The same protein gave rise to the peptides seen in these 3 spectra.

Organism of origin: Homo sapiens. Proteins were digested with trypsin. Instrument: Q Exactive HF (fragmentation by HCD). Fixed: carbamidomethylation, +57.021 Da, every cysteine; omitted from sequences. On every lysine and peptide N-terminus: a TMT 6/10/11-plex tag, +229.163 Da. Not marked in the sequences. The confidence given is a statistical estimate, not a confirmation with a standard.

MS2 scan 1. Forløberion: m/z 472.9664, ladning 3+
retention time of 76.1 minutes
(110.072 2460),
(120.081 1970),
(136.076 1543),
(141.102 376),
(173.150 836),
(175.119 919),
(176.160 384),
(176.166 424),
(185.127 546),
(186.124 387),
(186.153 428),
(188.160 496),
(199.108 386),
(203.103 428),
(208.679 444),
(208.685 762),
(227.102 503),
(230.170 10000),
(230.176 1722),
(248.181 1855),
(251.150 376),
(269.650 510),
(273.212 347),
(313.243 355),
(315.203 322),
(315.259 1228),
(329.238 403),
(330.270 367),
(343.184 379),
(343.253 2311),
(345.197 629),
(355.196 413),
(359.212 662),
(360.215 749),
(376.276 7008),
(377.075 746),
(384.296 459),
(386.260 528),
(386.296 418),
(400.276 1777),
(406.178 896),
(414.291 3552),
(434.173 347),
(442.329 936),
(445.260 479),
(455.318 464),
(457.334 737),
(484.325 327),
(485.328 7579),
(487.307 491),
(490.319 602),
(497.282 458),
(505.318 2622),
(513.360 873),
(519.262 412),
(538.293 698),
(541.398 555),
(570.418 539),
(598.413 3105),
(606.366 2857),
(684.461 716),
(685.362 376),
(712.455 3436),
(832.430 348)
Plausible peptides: {"LAALNVTEK": "firm, 99%"}
Fragment ions: [(376.276, "y1"), (505.318, "y2"), (606.366, "y3"), (343.253, "b1"), (414.291, "b2"), (485.328, "b3"), (598.413, "b4"), (712.455, "b5"), (487.307, "y2-H2O"), (315.259, "a1"), (386.296, "a2"), (457.334, "a3"), (570.418, "a4"), (684.461, "a5"), (185.127, "internal-AL"), (230.170, "whole tag")]

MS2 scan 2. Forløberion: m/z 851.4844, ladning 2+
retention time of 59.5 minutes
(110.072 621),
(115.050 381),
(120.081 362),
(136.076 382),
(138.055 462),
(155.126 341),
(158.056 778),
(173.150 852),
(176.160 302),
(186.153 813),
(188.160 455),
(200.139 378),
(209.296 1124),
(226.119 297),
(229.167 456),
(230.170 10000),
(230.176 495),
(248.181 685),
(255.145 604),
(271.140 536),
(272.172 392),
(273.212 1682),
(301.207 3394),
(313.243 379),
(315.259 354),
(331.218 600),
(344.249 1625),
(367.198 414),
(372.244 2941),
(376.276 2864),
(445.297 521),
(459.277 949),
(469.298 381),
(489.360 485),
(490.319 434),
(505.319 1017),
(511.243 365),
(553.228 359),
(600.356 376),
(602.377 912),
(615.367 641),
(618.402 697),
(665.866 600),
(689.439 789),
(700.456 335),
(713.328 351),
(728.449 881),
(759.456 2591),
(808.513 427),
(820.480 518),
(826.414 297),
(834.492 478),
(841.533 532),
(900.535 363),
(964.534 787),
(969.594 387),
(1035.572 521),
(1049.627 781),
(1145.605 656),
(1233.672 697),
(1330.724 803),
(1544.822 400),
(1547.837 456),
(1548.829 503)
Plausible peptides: {"AAPPTAGSMAIEK": "firm, 99%"}
Fragment ions: [(376.276, "y1"), (505.319, "y2"), (618.402, "y3"), (689.439, "y4"), (820.480, "y5"), (964.534, "y7"), (1035.572, "y8"), (1233.672, "y10"), (1330.724, "y11"), (665.866, "y11++"), (301.207, "b1"), (372.244, "b2"), (469.298, "b3"), (273.212, "a1"), (344.249, "a2"), (367.198, "internal-APPT"), (230.170, "whole tag")]

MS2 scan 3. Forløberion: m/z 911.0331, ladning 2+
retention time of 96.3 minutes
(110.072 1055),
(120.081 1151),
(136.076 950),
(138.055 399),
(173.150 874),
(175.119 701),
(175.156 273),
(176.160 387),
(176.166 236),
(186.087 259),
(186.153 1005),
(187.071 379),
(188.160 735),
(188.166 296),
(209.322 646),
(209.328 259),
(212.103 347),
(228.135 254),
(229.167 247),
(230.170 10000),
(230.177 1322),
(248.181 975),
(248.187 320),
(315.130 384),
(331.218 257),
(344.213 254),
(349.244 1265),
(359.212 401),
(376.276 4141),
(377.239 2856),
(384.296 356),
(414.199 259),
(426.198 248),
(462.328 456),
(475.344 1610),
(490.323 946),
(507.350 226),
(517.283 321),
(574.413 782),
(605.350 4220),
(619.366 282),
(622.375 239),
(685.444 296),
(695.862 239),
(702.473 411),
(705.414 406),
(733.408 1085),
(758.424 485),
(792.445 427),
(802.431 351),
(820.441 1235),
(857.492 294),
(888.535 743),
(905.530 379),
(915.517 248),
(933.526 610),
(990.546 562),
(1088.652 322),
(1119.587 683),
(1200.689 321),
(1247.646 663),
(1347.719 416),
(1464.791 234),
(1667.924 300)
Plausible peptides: {"FLDQSLGEQVVK": "firm, 99%"}
Fragment ions: [(376.276, "y1"), (475.344, "y2"), (574.413, "y3"), (702.473, "y4"), (888.535, "y6"), (1088.652, "y8"), (377.239, "b1"), (490.323, "b2"), (605.350, "b3"), (733.408, "b4"), (820.441, "b5"), (933.526, "b6"), (990.546, "b7"), (1119.587, "b8"), (1247.646, "b9"), (685.444, "y4-NH3"), (802.431, "b5-H2O"), (915.517, "b6-H2O"), (349.244, "a1"), (462.328, "a2"), (705.414, "a4"), (792.445, "a5"), (905.530, "a6"), (187.071, "internal-GE"), (228.135, "internal-QV"), (315.130, "internal-GEQ"), (414.199, "internal-GEQV"), (120.081, "imm. F"), (230.170, "whole tag")]
Probably mixed in: EGTIQVQGQALFFR, 2+, precursor 912.01. Ions: y1 175.119, b3 517.283, b5 758.424, b6 857.492, y13 1464.791

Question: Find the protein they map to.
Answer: Small subunit processome component 20 homolog (UTP20, O75691).